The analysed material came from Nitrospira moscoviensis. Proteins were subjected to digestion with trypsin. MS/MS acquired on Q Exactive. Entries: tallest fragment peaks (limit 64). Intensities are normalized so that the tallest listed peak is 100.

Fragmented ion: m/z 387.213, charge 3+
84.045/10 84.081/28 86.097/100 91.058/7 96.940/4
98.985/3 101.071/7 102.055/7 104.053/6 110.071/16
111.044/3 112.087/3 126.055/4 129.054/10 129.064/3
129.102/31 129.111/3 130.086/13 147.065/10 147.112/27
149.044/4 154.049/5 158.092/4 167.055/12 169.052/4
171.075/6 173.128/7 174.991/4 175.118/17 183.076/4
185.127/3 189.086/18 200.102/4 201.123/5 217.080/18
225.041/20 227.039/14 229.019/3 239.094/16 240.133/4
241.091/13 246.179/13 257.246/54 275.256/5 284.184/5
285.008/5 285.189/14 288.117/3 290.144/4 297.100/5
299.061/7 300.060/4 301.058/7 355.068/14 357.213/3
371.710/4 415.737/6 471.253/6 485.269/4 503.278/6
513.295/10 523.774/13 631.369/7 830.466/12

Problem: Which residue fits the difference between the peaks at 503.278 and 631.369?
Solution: Observed 128.091, residue mass 128.095, matched to lysine (K).

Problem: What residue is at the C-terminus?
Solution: K (lysine).

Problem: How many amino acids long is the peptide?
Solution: 10 amino acid residues.

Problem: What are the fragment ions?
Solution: y1+ = 147.11; y2+ = 246.18; y4+ = 503.28; y5+ = 631.37; y7+ = 830.47; y7++ = 415.74; y9++ = 523.77; b2+ = 201.12; y1-H2O+ = 129.10; y1-NH3+ = 130.09; y3-H2O+ = 357.21; y4-H2O+ = 485.27; y6-NH3++ = 371.71; y8-H2O++ = 471.25; a2+ = 173.13; internal-SEA = 288.12; immonium E-H2O = 84.05; immonium K-NH3 = 84.08; immonium L/I = 86.10; immonium Q = 101.07; immonium E = 102.06

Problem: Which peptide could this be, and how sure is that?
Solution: LSEAQKQEVK (prob. 99%)